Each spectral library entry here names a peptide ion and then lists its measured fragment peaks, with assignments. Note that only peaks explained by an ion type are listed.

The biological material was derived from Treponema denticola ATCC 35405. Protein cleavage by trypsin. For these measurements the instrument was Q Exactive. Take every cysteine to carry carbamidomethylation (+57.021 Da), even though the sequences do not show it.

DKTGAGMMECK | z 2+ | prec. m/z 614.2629
129.066 : 2.51 (int(GA))
129.102 : 100.00 (y1-H2O)
130.086 : 12.22 (y1-NH3)
133.043 : 7.64 (imm C(cam))
147.113 : 13.66 (y1)
159.077 : 2.80 (int(TG))
226.119 : 35.79 (b2-H2O)
227.103 : 4.68 (b2-NH3)
244.130 : 20.02 (b2)
261.090 : 5.86 (int(ME))
287.136 : 2.80 (int(TGAG))
289.134 : 8.23 (y2-H2O)
290.081 : 2.57 (int(EC))
290.118 : 5.58 (y2-NH3)
307.143 : 43.75 (y2)
317.128 : 3.52 (int(GAGM))
320.109 : 3.19 (int(GMM))
327.167 : 2.41 (b3-H2O)
345.178 : 6.62 (b3)
402.201 : 1.06 (b4)
418.176 : 19.76 (y3-H2O)
421.122 : 3.57 (int(MEC))
436.186 : 11.38 (y3)
449.155 : 2.41 (int(GMME))
549.215 : 3.07 (y4-H2O)
567.226 : 11.85 (y4)
661.298 : 1.07 (b7)
698.267 : 2.58 (y5)
755.287 : 13.60 (y6)
826.325 : 6.53 (y7)
883.348 : 17.80 (y8)
966.391 : 2.95 (y9-H2O)
984.395 : 18.66 (y9)
Confidence: 0.99

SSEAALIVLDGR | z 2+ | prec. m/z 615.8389
147.076 : 8.75 (a2)
157.061 : 15.00 (b2-H2O)
158.093 : 7.65 (y1-NH3)
175.072 : 10.51 (b2)
175.119 : 18.74 (y1)
215.115 : 3.60 (y2-NH3)
232.141 : 100.00 (y2)
256.166 : 7.06 (int(AAL))
270.107 : 5.91 (int(SEA-H2O))
272.124 : 6.77 (int(EAA))
286.104 : 21.84 (b3-H2O)
288.119 : 11.72 (int(SEA))
304.114 : 9.99 (b3)
347.167 : 35.23 (y3)
357.141 : 9.86 (b4-H2O)
375.151 : 8.54 (b4)
385.206 : 3.93 (int(EAAL))
428.178 : 9.44 (b5-H2O)
443.221 : 6.18 (y4-NH3)
446.189 : 7.47 (b5)
460.252 : 15.65 (y4)
541.262 : 3.23 (b6-H2O)
559.325 : 21.66 (y5)
672.405 : 26.81 (y6)
785.491 : 19.25 (y7)
856.526 : 14.17 (y8)
927.560 : 7.70 (y9)
Confidence: 0.99

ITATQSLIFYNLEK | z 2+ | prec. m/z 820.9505
120.081 : 67.09 (imm F)
129.102 : 84.67 (y1-H2O)
130.086 : 24.55 (y1-NH3)
136.076 : 31.42 (imm Y)
147.113 : 36.11 (y1)
187.144 : 45.92 (a2)
197.128 : 100.00 (b2-H2O)
215.139 : 47.49 (b2)
256.129 : 33.98 (int(TAT-H2O))
258.145 : 29.08 (y2-H2O)
268.165 : 37.18 (b3-H2O)
274.140 : 6.77 (int(TAT))
276.155 : 19.62 (y2)
296.196 : 7.73 (int(SLI-H2O))
299.135 : 15.87 (int(TQS-H2O))
311.172 : 8.49 (int(QSL-H2O))
314.207 : 18.76 (int(SLI))
317.146 : 10.56 (int(TQS))
329.181 : 10.09 (int(QSL))
357.175 : 12.88 (int(NLE))
369.213 : 8.72 (b4-H2O)
389.239 : 24.93 (y3)
391.199 : 10.35 (int(YNL))
425.182 : 32.84 (int(FYN))
461.275 : 6.85 (int(SLIF))
486.255 : 12.13 (y4-NH3)
503.282 : 39.40 (y4)
520.238 : 8.03 (int(YNLE))
538.267 : 15.64 (int(IFYN))
584.303 : 6.95 (b6-H2O)
666.346 : 38.67 (y5)
813.414 : 47.80 (y6)
926.495 : 29.64 (y7)
1039.579 : 10.30 (y8)
1126.615 : 18.18 (y9)
Confidence: 0.99

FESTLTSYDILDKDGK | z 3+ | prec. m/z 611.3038
120.081 : 100.00 (imm F)
129.102 : 13.75 (y1-H2O)
130.086 : 1.79 (y1-NH3)
136.076 : 16.60 (imm Y)
147.113 : 3.17 (y1)
161.092 : 6.17 (int(ST-CO))
171.076 : 7.34 (int(ST-H2O))
186.124 : 1.69 (y2-H2O)
187.108 : 1.03 (y2-NH3)
187.144 : 9.69 (int(TL-CO))
189.087 : 9.77 (int(ST))
197.129 : 3.34 (int(TL-H2O))
201.123 : 7.89 (int(DI-CO))
204.134 : 11.86 (y2)
215.139 : 7.12 (int(TL))
223.108 : 4.94 (int(SY-CO))
229.119 : 3.34 (int(DI))
244.129 : 5.03 (int(DK))
249.123 : 37.77 (a2)
251.102 : 2.31 (int(SY))
277.118 : 13.88 (b2)
279.098 : 3.17 (int(YD))
284.160 : 10.41 (int(STL-H2O))
298.174 : 1.50 (int(TLT-H2O))
301.153 : 1.38 (y3-H2O)
302.171 : 1.10 (int(STL))
316.189 : 1.03 (int(TLT))
319.161 : 9.77 (y3)
342.203 : 1.87 (int(DIL))
346.140 : 2.02 (b3-H2O)
357.215 : 1.69 (int(LDK))
359.156 : 2.95 (int(DKD))
364.151 : 1.21 (b3)
366.130 : 7.07 (int(SYD))
392.182 : 2.05 (int(YDI))
403.217 : 1.95 (int(STLT))
416.181 : 1.13 (int(DKDG))
429.247 : 3.44 (y4-H2O)
447.192 : 1.20 (b4-H2O)
447.256 : 12.74 (y4)
467.177 : 5.79 (int(TSYD))
472.240 : 5.10 (int(LDKD))
479.213 : 2.10 (int(SYDI))
533.778 : 1.21 (y9^2+)
544.275 : 2.53 (y5-H2O)
562.284 : 11.49 (y5)
627.811 : 1.72 (y11^2+)
657.357 : 2.02 (y6-H2O)
675.366 : 11.82 (y6)
788.450 : 6.51 (y7)
885.471 : 1.26 (y8-H2O)
903.477 : 7.38 (y8)
1066.541 : 3.30 (y9)
1153.575 : 5.88 (y10)
1254.626 : 3.72 (y11)
Confidence: 0.99

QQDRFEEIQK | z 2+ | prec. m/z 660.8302
120.081 : 8.86 (imm F)
129.102 : 89.36 (y1-H2O)
130.086 : 41.41 (y1-NH3)
147.113 : 38.87 (y1)
215.140 : 4.02 (int(EI-CO))
225.124 : 3.74 (int(EI-H2O))
239.115 : 3.25 (b2-H2O)
240.098 : 9.18 (b2-NH3)
242.150 : 8.16 (int(IQ))
243.136 : 4.54 (int(EI))
257.126 : 3.24 (b2)
257.161 : 29.32 (y2-H2O)
258.144 : 53.03 (y2-NH3)
259.094 : 3.63 (int(EE))
275.171 : 11.92 (y2)
354.143 : 3.38 (b3-H2O)
388.257 : 3.10 (y3)
393.681 : 6.52 (b6-H2O^2+)
458.200 : 29.49 (b7-H2O^2+)
467.207 : 5.85 (b7^2+)
511.226 : 10.71 (b4-NH3)
514.745 : 5.73 (b8-H2O^2+)
528.256 : 3.82 (b4)
651.832 : 4.66 (precursor-H2O^2+)
652.323 : 8.18 (precursor-NH3^2+)
658.291 : 10.49 (b5-NH3)
776.367 : 9.72 (a6)
787.337 : 22.09 (b6-NH3)
804.363 : 22.05 (b6)
905.409 : 24.82 (a7)
915.393 : 17.99 (b7-H2O)
916.382 : 42.19 (b7-NH3)
933.406 : 100.00 (b7)
1018.492 : 19.08 (a8)
1028.486 : 6.85 (b8-H2O)
1029.464 : 9.11 (b8-NH3)
1046.490 : 25.71 (b8)
1064.537 : 4.35 (y8)
1146.550 : 8.77 (a9)
1157.519 : 7.01 (b9-NH3)
1174.553 : 8.96 (b9)
1192.587 : 5.13 (y9)
Confidence: 0.99